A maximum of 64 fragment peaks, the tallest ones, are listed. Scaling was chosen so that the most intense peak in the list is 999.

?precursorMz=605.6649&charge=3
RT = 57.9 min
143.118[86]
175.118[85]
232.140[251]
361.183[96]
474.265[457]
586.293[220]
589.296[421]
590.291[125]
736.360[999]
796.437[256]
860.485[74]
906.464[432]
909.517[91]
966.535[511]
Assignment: LSHFTPLLGIFDLEGR, high, 99%
Chemical formula: C85H131N21O23
Monoisotopic mass: 1813.9727 Da
Precursor mass error: +0.1 ppm
Explained intensity: 93%
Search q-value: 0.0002
Observed mass: 1813.973 Da
Peak labels: {"y1": 175.118, "y2": 232.140, "y3": 361.183, "y4": 474.265, "b5": 586.293, "y5": 589.296, "y6": 736.360, "b7": 796.437, "y8": 906.464, "b8": 909.517, "b9": 966.535}

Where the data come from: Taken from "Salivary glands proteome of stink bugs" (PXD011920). Sample details: material: salivary glands (mature females); extract: soluble protein, trypsin digest. Cleavage enzyme: trypsin. Tandem mass spectra were obtained on Q Exactive Plus.